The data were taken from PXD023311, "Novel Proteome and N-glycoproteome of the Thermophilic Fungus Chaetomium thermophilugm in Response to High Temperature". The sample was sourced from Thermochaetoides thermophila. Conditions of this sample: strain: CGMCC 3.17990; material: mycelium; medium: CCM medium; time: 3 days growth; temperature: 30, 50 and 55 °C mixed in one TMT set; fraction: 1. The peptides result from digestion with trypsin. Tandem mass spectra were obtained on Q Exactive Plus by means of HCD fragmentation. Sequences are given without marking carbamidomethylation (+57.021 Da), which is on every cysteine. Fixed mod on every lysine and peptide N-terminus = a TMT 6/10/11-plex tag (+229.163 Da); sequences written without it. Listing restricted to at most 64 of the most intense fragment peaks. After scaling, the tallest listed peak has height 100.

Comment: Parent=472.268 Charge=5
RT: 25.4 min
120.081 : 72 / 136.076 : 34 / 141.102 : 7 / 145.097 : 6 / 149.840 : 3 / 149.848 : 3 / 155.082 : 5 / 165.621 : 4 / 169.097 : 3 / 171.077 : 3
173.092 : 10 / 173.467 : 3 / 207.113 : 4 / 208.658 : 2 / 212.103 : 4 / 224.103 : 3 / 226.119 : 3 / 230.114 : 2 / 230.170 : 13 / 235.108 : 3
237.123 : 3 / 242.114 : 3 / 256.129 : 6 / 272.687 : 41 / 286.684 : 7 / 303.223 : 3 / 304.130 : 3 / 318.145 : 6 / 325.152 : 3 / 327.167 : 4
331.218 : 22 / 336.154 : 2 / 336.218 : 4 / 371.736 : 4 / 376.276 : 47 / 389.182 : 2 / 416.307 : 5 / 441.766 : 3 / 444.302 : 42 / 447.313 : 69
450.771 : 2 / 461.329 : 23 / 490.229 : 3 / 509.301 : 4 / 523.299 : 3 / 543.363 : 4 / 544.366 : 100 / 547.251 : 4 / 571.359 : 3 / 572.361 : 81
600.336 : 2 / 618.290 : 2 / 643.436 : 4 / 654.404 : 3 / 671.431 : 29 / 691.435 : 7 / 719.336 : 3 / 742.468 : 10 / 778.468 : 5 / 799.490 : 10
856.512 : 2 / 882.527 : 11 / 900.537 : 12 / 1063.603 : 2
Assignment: TLQVAGTYATATATSFPAK
Estimated probability: 99%
Formula: C101[13C]8H175N23[15N]2O32
Intensity explained: 85%
Cleavages seen: 13 of 18
Source protein: Glucoamylase (CTHT_0002240, G0RZA2)
Residues the ladder does not order: A9-T14
Assigned peaks: 376.28 -> y1, 447.31 -> y2, 544.37 -> y3, 272.69 -> y3^2, 691.44 -> y4, 778.47 -> y5, 331.22 -> b1, 444.30 -> b2, 572.36 -> b3, 671.43 -> b4, 742.47 -> b5, 799.49 -> b6, 900.54 -> b7, 1063.60 -> b8, 654.40 -> b4-17, 882.53 -> b7-18, 303.22 -> a1, 416.31 -> a2, 643.44 -> a4, 141.10 -> int. PA-28, 145.10 -> int. AT-28, 155.08 -> int. AT-18, 169.10 -> int. PA, 173.09 -> int. AT, 207.11 -> int. YA-28, 212.10 -> int. AGT-18, 230.11 -> int. AGT, 235.11 -> int. YA, 318.15 -> int. TYA-18, 336.15 -> int. TYA, 120.08 -> imm. F, 136.08 -> imm. Y, 230.17 -> whole tag